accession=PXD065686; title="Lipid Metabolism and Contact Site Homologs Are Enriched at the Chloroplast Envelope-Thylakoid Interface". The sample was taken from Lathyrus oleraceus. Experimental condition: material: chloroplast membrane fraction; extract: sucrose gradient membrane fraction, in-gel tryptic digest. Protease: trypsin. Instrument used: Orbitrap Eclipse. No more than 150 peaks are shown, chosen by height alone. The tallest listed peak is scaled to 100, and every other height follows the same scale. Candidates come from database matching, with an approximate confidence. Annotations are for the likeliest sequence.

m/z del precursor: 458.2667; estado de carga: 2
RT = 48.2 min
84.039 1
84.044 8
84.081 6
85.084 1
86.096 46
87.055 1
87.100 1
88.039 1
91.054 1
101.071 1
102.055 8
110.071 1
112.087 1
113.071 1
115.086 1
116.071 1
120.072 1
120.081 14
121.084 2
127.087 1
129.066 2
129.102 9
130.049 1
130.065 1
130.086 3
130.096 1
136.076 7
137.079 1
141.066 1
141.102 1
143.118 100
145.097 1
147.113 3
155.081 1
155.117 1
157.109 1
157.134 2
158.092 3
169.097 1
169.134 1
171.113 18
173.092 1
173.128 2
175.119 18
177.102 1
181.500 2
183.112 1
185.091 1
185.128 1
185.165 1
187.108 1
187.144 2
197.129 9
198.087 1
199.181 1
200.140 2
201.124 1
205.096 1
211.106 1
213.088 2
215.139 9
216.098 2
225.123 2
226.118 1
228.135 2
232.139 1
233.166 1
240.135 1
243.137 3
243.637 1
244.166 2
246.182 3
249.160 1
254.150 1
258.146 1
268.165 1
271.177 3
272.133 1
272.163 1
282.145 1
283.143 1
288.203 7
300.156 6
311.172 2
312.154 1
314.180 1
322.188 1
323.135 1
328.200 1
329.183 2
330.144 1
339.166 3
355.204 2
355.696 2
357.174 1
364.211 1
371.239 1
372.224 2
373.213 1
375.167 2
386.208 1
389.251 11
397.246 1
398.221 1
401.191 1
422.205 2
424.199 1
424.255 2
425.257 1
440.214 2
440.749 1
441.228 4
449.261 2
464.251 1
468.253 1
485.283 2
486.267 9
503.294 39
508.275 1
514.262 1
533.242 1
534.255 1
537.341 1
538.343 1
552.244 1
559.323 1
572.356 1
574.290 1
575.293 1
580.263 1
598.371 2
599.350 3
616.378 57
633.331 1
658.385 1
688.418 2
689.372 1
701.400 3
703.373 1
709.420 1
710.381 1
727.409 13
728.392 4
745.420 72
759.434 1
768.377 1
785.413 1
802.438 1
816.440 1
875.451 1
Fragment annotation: 84.044 (imm E-H2O), 86.096 (imm L/I), 87.055 (imm N), 87.100 (imm L/I isotope), 102.055 (imm E), 112.087 (imm R-NH3), 143.118 (a2), 157.109 (y1-H2O), 158.092 (y1-NH3), 171.113 (b2), 175.119 (y1), 187.144 (internal TL-CO), 197.129 (internal TL-H2O), 198.087 (internal NT-H2O), 200.140 (internal LN-CO), 215.139 (internal TL), 216.098 (internal NT), 228.135 (internal LN), 271.177 (y2-NH3), 272.163 (a3), 282.145 (b3-H2O), 288.203 (y2), 300.156 (b3), 311.172 (internal LNT-H2O), 329.183 (internal LNT), 364.211 (y6-H2O++), 371.239 (y3-H2O), 372.224 (y3-NH3), 373.213 (y6++), 389.251 (y3), 449.261 (precursor-H2O++), 485.283 (y4-H2O), 486.267 (y4-NH3), 503.294 (y4), 598.371 (y5-H2O), 599.350 (y5-NH3), 616.378 (y5), 727.409 (y6-H2O), 728.392 (y6-NH3), 745.420 (y6)
Proposed peptide: GLELNTLR 99%
Chemical formula: C39H70N12O13; Monoisotopic mass: 914.5185 Da; Mass error: +0.3 ppm; Bonds covered: 6 of 7; Order taken from the database: G1-L2